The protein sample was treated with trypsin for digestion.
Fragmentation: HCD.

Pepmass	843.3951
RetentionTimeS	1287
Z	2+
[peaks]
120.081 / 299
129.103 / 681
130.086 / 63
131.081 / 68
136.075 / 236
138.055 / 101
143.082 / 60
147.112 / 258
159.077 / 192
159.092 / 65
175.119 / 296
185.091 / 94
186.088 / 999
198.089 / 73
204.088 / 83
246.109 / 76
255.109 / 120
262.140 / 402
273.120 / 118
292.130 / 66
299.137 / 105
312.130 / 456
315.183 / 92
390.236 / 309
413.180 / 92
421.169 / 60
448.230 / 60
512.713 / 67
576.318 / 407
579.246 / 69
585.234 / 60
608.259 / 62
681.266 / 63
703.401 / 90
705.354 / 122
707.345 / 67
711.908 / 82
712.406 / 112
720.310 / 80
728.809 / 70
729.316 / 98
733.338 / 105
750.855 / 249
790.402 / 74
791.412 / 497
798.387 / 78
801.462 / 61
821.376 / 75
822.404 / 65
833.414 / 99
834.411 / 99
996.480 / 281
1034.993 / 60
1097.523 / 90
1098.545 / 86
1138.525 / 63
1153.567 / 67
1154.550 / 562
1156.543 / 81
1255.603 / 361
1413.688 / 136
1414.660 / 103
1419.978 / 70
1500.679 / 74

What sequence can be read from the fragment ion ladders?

The 2+ precursor at m/z 843.3951 corresponds to a neutral mass of 1684.776 Da.

From the C-terminus, the y series, with water plus one proton (19.018) as its origin:
y1 147.112: +128.094 = K
y2 262.140: +115.028 = D
y3 390.236: +128.096 = K
y4 576.318: +186.082 = W
y5 705.354: +129.036 = E
y6 833.414: +128.060 = Q
y7 996.480: +163.066 = Y
y8 1097.523: +101.043 = T
y9 1154.550: +57.027 = G
y10 1255.603: +101.053 = T
y12 1413.688: +158.085 = a mass that would fit A + S, or G + T
Last y ion to MH+: 272.09 = an unassigned stretch

The b series is read from the N-terminus and starts from a proton (1.007):
b2 186.088: +185.081 = a mass that would fit A + N, or G + Q
b3 273.120: +87.032 = S

Combined: <185.081>S<158.085>TGTYQEWKDK. These steps give only the mass of each gap.

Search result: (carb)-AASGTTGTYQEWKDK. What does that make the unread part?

(carb)-AA accounts for the 185.081 gap (calc. 185.080).
GT accounts for the 158.085 gap (calc. 158.069).
Its calculated mass is 1684.769 Da, and the precursor gives 1684.776.

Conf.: 99%
Assignments:
y1+ 147.112
y2+ 262.140
y3+ 390.236
y4+ 576.318
y5+ 705.354
y6+ 833.414
y7+ 996.480
y8+ 1097.523
y9+ 1154.550
y10+ 1255.603
y12+ 1413.688
y12++ 707.345
y13+ 1500.679
y13++ 750.855
b2+ 186.088
b3+ 273.120
y1-H2O+ 129.103
y1-NH3+ 130.086
b3-H2O+ 255.109
b4-H2O+ 312.130
b5-H2O+ 413.180
int. AS-CO 131.081
int. AS 159.077
int. SGT 246.109
int. YQ 292.130
int. WK 315.183
int. YQE 421.169
Imm-Y 136.075
Imm-W 159.092
y6+ iso1 834.411